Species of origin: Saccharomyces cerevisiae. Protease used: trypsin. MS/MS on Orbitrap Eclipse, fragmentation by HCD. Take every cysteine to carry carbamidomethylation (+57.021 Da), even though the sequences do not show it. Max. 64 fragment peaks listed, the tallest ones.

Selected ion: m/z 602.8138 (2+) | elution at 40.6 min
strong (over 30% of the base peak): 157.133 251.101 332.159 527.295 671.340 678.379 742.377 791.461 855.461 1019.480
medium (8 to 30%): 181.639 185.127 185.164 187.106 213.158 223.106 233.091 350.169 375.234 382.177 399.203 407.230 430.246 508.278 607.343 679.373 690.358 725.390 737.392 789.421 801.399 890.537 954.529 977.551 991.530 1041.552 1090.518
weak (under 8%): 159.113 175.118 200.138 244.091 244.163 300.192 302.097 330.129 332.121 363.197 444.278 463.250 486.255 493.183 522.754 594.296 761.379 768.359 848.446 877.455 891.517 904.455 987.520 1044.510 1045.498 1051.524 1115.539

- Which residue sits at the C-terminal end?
  It is lysine (K).

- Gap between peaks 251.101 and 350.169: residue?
  The two peaks differ by 99.068; this matches valine (V), residue mass 99.068.

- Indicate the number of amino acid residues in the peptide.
  The peptide is 10 residues long.

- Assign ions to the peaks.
  223.106: a2+
233.091: b2-H2O+
251.101: b2+
300.192: internal SVL
332.159: b3-H2O+
350.169: b3+
407.230: y3+
444.278: y4-CH4SO+
463.250: b4+
508.278: y4+
594.296: precursor-NH3++
607.343: y5-CH4SO+
671.340: y5+
678.379: y6-CH4SO+
742.377: y6+
791.461: y7-CH4SO+
855.461: y7+
954.529: y8+
1041.552: y9+

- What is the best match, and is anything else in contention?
  YSVLAYTM[Oxidation]IK [firm, 99%]

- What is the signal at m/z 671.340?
  m/z 671.340, ion y5+, the last 5 residues (YTMIK), charge 1+.

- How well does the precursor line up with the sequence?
  Referenced to the computed m/z of 602.8178, the error is -6.6 ppm.

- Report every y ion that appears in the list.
  y3, y4, y5, y6, y7, y8 and y9.

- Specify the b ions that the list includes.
  b2, b3 and b4.